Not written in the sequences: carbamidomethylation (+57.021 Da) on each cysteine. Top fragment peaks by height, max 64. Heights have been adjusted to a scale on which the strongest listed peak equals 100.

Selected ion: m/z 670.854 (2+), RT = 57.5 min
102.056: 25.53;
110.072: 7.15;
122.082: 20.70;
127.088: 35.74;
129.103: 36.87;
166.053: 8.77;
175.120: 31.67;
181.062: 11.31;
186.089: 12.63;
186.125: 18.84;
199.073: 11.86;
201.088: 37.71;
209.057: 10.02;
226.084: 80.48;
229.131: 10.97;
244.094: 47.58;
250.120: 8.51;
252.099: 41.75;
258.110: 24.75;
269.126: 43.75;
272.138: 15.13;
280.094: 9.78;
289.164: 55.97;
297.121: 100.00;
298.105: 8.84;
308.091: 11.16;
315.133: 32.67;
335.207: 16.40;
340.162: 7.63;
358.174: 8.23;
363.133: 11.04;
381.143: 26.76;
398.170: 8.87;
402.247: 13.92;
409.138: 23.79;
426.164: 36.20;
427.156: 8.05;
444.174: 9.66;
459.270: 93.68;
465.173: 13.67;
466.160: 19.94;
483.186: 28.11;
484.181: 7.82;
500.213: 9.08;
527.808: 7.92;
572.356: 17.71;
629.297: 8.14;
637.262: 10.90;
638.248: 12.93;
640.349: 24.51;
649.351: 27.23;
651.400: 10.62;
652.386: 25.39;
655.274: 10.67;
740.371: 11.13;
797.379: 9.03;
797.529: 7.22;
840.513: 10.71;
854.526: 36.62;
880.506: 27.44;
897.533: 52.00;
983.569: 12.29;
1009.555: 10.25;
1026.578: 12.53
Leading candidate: ENAEGK[Carbamyl]PLGINR - probable
Precursor neutral mass: 1339.693 Da | Residues the ladder does not order: E1-N2
Peak assignments: y1 175.12, y2 289.16, y3 402.25, y4 459.27, y5 572.36, y6++ 335.21, y7 840.51, y8 897.53, y9 1026.58, b2 244.09, b3 315.13, b4 444.17, y2-NH3 272.14, y6-NH3 652.39, y8-NH3 880.51, y9-NH3 1009.56, b2-H2O 226.08, b3-H2O 297.12, b3-NH3 298.11, b4-H2O 426.16, b5-H2O 483.19, b6-NH3 655.27, a1 102.06, internal-NA 186.09, internal-AE 201.09, internal-GK[Carbamyl] 229.13, internal-AEG 258.11, internal-EGK[Carbamyl]-H2O 340.16, internal-EGK[Carbamyl] 358.17

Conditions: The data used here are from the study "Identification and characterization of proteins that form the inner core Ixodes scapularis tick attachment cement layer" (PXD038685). The study covers Ixodes scapularis and Oryctolagus cuniculus. The study identifies proteins forming the inner core layer of Ixodes scapularis attachment cement, aiming to find targets whose disruption would prevent tick feeding. Cement was isolated by laser-capture microdissection from cryosections of rabbit skin biopsies at sites where adult female ticks had been attached for 6 h or 24 h, and proteins were identified by LC-MS/MS, with unfed tick mouthparts used for comparison. The sample: extract: urea protein extract, trypsin digest. The digest was prepared with trypsin. The instrument used was Q Exactive HF.